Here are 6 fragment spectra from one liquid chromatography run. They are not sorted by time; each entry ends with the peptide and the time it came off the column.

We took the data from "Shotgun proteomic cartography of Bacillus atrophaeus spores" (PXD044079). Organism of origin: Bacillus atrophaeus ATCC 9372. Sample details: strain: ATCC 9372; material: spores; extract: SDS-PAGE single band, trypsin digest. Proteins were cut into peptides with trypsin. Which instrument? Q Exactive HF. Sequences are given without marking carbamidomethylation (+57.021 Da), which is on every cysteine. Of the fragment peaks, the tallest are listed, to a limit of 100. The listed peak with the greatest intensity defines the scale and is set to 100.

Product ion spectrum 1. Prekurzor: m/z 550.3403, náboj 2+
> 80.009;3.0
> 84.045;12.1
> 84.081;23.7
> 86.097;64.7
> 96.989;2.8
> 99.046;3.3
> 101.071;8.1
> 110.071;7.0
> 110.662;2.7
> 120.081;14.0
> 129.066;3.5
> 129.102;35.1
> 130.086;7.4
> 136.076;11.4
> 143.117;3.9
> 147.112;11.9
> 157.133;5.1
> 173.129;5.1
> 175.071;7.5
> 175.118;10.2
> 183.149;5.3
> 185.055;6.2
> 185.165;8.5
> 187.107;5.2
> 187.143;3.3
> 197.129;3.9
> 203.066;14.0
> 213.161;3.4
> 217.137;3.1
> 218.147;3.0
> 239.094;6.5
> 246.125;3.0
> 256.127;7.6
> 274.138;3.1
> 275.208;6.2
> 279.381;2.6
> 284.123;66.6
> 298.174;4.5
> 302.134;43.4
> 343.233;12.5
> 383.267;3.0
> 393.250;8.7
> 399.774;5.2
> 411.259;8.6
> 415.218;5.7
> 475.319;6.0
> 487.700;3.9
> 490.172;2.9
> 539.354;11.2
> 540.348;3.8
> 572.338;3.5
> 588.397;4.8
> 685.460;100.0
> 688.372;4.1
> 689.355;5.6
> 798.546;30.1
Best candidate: DSVLPISLKK
How sure: 0.99
What each peak is:
mz,ion
147.112,y1 +K
275.208,y2 +K
475.319,y4 +SL
685.460,y6 +PI
343.233,y6^2
798.546,y7 +L
399.774,y7^2
203.066,b2 +DS
302.134,b3 +V
415.218,b4 +L
129.102,y1-H2O
130.086,y1-NH3
185.055,b2-H2O
284.123,b3-H2O
175.071,a2
274.138,a3
185.165,VL-CO internal
187.107,SV internal
213.161,VL internal
298.174,PIS internal
411.259,LPIS internal
539.354,PISLK internal
84.081,Imm-K-NH3
86.097,Imm-L/I
Eluted at 71.2 min

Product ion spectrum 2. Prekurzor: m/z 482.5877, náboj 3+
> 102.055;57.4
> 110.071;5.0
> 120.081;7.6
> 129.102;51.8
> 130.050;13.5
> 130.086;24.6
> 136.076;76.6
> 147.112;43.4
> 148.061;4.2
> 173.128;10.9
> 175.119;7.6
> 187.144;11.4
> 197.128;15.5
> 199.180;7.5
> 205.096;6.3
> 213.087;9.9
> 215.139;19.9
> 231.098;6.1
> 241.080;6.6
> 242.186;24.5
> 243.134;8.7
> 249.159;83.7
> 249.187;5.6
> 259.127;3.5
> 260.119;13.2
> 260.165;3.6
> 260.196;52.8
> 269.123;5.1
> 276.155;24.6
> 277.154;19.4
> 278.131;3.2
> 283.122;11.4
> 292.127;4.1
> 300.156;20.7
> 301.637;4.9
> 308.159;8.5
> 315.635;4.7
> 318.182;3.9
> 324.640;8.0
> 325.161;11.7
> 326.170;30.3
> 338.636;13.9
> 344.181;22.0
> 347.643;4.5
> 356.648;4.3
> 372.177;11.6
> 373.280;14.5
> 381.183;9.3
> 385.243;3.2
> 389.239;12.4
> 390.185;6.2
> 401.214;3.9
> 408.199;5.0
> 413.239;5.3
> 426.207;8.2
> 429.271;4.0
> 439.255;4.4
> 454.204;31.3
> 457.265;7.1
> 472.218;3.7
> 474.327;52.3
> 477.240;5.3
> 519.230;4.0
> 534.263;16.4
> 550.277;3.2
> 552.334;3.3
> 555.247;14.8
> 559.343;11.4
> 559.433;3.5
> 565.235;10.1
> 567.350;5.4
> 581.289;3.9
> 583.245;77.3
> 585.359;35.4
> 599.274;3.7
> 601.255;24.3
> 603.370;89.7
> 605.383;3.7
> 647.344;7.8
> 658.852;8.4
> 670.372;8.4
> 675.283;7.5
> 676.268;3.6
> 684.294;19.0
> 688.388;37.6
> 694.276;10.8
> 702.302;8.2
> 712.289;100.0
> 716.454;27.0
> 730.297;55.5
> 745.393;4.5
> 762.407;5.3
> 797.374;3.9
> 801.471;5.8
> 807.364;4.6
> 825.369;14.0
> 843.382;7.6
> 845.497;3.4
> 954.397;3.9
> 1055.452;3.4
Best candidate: EGREEEIETIIK
How sure: 0.99
What each peak is:
mz,ion
147.112,y1 +K
260.196,y2 +I
373.280,y3 +I
187.144,y3^2
474.327,y4 +T
603.370,y5 +E
716.454,y6 +I
845.497,y7 +E
658.852,y11^2
472.218,b4
601.255,b5 +E
730.297,b6 +E
843.382,b7 +I
129.102,y1-H2O
130.086,y1-NH3
242.186,y2-H2O
585.359,y5-H2O
325.161,b3-H2O
454.204,b4-H2O
583.245,b5-H2O
292.127,b5-H2O^2
712.289,b6-H2O
356.648,b6-H2O^2
825.369,b7-H2O
1055.452,b9-H2O
102.055,a1
702.302,a6
197.128,TI-H2O internal
213.087,ET-H2O internal
215.139,TI internal
231.098,ET internal
243.134,EI internal
326.170,IET-H2O internal
344.181,IET internal
372.177,EEI internal
457.265,IETI internal
Eluted at 66.1 min

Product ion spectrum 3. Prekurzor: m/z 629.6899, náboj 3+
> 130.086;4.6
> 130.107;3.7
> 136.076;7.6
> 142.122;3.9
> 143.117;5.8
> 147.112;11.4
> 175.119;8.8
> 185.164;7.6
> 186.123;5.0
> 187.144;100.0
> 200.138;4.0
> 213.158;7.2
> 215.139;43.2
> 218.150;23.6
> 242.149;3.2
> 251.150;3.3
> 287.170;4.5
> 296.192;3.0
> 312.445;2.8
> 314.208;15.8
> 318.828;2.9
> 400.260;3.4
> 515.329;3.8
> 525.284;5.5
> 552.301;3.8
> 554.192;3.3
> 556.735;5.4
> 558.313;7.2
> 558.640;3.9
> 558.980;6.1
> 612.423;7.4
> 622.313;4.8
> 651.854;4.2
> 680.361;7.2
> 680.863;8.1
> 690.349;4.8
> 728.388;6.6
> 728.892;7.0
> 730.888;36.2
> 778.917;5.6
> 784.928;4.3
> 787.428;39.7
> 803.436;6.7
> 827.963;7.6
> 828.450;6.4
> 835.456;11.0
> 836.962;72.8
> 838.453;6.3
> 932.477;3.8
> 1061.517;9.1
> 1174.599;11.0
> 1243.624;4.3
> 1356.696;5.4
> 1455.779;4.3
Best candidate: TIVLTGKLEELSRNDAK
How sure: 0.99
What each peak is:
mz,ion
147.112,y1 +K
218.150,y2 +A
690.349,y6
803.436,y7 +L
932.477,y8 +E
1061.517,y9 +E
1174.599,y10 +L
651.854,y11^2 +K
680.361,y12^2 +G
730.888,y13^2 +T
787.428,y14^2 +L
836.962,y15^2 +V
558.313,y15^3
215.139,b2 +TI
314.208,b3 +V
835.456,b15^2
130.086,y1-NH3
200.138,y2-H2O
778.917,y14-NH3^2
827.963,y15-H2O^2
828.450,y15-NH3^2
296.192,b3-H2O
187.144,a2
185.164,IV-CO internal
186.123,GK internal
213.158,IV internal
287.170,TGK internal
680.863,y12^2+i
Eluted at 70.0 min

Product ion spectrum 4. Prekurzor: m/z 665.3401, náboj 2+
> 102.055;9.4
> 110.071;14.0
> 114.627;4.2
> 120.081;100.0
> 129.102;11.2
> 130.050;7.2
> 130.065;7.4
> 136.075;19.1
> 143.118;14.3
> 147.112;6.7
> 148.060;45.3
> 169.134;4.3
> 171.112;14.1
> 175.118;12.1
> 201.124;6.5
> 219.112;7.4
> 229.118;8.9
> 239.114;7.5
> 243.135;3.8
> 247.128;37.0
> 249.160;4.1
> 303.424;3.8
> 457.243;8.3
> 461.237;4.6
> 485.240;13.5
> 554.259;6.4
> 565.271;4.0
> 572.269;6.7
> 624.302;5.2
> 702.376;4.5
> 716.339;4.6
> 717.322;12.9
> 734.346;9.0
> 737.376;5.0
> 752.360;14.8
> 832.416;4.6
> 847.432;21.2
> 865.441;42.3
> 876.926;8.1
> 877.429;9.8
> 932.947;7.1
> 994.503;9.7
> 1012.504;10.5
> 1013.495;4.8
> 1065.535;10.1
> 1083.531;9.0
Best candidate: QPLYSYIFAVE
How sure: 0.99
What each peak is:
mz,ion
148.060,y1 +E
247.128,y2 +V
752.360,b6
865.441,b7 +I
1012.504,b8 +F
1083.531,b9 +A
130.050,y1-H2O
229.118,y2-H2O
485.240,b4-NH3
572.269,b5-NH3
734.346,b6-H2O
847.432,b7-H2O
994.503,b8-H2O
1065.535,b9-H2O
143.118,AV-CO internal
171.112,AV internal
219.112,FA internal
461.237,PLYS internal
624.302,PLYSY internal
102.055,Imm-E
120.081,Imm-F
136.075,Imm-Y
Eluted at 120.9 min

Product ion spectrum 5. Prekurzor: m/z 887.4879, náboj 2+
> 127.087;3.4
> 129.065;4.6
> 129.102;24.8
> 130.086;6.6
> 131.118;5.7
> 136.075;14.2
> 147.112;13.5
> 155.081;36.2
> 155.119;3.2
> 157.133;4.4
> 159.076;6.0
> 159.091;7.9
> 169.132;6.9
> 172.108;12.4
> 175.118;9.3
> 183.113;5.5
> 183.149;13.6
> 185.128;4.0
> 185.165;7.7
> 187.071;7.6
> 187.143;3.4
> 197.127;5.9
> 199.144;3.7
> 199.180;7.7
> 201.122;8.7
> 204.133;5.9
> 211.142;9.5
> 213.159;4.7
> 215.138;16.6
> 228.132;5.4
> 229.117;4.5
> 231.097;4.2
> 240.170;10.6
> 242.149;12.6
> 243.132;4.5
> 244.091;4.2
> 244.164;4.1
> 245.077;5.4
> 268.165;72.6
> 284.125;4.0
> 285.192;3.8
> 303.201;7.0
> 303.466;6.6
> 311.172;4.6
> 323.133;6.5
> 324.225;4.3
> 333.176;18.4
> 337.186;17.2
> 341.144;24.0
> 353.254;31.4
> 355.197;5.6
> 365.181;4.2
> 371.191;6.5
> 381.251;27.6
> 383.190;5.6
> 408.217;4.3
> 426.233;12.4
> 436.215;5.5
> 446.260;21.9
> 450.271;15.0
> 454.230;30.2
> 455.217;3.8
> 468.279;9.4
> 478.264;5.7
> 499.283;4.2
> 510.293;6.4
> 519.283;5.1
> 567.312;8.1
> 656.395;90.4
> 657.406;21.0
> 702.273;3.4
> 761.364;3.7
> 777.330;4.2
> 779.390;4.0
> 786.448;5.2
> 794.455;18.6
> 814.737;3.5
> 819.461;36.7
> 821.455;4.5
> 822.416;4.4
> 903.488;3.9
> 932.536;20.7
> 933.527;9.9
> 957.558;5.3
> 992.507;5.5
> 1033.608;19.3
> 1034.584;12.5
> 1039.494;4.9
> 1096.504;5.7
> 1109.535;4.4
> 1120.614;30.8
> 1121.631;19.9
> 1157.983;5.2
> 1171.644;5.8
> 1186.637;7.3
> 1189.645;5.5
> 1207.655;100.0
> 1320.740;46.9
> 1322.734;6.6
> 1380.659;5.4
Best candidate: DAPGLISSTLYPILGEK
How sure: 0.99
What each peak is:
mz,ion
147.112,y1 +K
333.176,y3 +GE
446.260,y4 +L
656.395,y6 +PI
819.461,y7 +Y
932.536,y8 +L
1120.614,y10 +ST
1207.655,y11 +S
1320.740,y12 +I
794.455,y15^2 +PGL
187.071,b2 +DA
284.125,b3 +P
341.144,b4 +G
454.230,b5 +L
567.312,b6 +I
129.102,y1-H2O
130.086,y1-NH3
1189.645,y11-H2O
821.455,y16-NH3^2
323.133,b4-H2O
436.215,b5-H2O
159.076,a2
426.233,a5
127.087,PG-CO internal
155.081,PG internal
183.113,IS-H2O internal
183.149,PI-CO internal
187.143,TL-CO internal
197.127,TL-H2O internal
201.122,IS internal
211.142,PI internal
215.138,TL internal
268.165,PGL internal
324.225,PIL internal
381.251,PGLI internal
468.279,PGLIS internal
510.293,PILGE internal
136.075,Imm-Y
Eluted at 117.9 min

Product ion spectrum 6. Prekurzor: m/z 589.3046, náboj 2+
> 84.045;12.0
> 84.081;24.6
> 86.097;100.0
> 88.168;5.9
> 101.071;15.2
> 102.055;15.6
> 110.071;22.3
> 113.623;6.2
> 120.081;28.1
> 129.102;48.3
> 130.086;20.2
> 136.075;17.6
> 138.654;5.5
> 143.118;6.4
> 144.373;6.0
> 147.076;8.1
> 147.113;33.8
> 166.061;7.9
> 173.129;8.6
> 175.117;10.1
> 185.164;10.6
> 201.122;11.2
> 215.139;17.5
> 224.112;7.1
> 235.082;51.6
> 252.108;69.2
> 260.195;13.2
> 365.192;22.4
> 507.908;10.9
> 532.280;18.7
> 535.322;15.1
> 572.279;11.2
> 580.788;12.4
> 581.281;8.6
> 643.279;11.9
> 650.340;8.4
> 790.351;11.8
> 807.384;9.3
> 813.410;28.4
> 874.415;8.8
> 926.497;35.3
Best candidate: NHLYDFQLK
How sure: 0.99
What each peak is:
mz,ion
147.113,y1 +K
260.195,y2 +L
535.322,y4 +FQ
650.340,y5 +D
813.410,y6 +Y
926.497,y7 +L
532.280,y8^2 +H
252.108,b2 +NH
365.192,b3 +L
643.279,b5 +YD
790.351,b6 +F
129.102,y1-H2O
130.086,y1-NH3
235.082,b2-NH3
224.112,a2
580.788,parent-NH3^2
84.045,Imm-Q-NH3
84.081,Imm-K-NH3
86.097,Imm-L/I
101.071,Imm-Q
110.071,Imm-H
120.081,Imm-F
136.075,Imm-Y
Eluted at 67.3 min